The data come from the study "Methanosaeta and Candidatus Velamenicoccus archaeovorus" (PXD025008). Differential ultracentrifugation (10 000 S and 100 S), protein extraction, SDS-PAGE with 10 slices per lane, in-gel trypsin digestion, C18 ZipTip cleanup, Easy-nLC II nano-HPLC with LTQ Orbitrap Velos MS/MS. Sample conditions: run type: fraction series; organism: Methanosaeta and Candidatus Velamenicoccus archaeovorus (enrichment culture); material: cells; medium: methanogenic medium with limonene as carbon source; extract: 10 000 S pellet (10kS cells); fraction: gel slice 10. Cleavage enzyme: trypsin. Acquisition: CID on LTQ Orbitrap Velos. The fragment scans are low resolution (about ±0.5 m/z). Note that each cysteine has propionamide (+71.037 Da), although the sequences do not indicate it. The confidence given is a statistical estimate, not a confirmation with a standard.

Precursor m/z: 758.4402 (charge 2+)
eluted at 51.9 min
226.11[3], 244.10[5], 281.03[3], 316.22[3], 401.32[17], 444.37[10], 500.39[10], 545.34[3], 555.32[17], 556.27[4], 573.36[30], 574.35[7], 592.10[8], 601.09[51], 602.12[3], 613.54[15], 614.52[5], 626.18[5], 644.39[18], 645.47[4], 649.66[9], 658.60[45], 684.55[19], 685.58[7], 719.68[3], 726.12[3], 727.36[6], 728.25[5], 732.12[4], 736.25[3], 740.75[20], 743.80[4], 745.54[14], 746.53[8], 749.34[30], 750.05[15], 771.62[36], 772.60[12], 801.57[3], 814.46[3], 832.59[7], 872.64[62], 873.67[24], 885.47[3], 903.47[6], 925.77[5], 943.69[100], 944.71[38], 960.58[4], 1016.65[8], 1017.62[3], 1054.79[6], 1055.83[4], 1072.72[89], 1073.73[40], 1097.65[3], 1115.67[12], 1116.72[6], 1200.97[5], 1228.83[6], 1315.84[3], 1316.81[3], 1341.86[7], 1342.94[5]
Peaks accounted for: 401.32 (y3), 500.39 (y4), 613.54 (y5), 684.55 (y6), 771.62 (y7), 872.64 (y8), 943.69 (y9), 1072.72 (y10), 601.09 (y11++), 1315.84 (y12), 658.60 (y12++), 316.22 (b3), 444.37 (b4), 573.36 (b5), 644.39 (b6), 745.54 (b7), 832.59 (b8), 903.47 (b9), 1016.65 (b10), 1115.67 (b11), 1228.83 (b12), 1341.86 (b13), 925.77 (y9-H2O), 1054.79 (y10-H2O), 649.66 (y12-H2O++), 555.32 (b5-H2O), 727.36 (b7-H2O), 814.46 (b8-H2O), 885.47 (b9-H2O), 1097.65 (b11-H2O), 545.34 (a5), 749.34 (precursor-H2O++), 574.35 (b5 iso1), 614.52 (y5 iso1), 645.47 (b6 iso1), 685.58 (y6 iso1), 746.53 (b7 iso1), 772.60 (y7 iso1), 873.67 (y8 iso1), 944.71 (y9 iso1), 1017.62 (b10 iso1), 1055.83 (y10-H2O iso1), 1073.73 (y10 iso1), 1116.72 (b11 iso1), 1342.94 (b13 iso1)
Leading candidate: SLDKEATSALVLIR
Confidence in the match: high
Molecular formula: C66H118N18O22
Share of listed intensity explained: 89%
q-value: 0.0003
Neutral mass: 1514.866 Da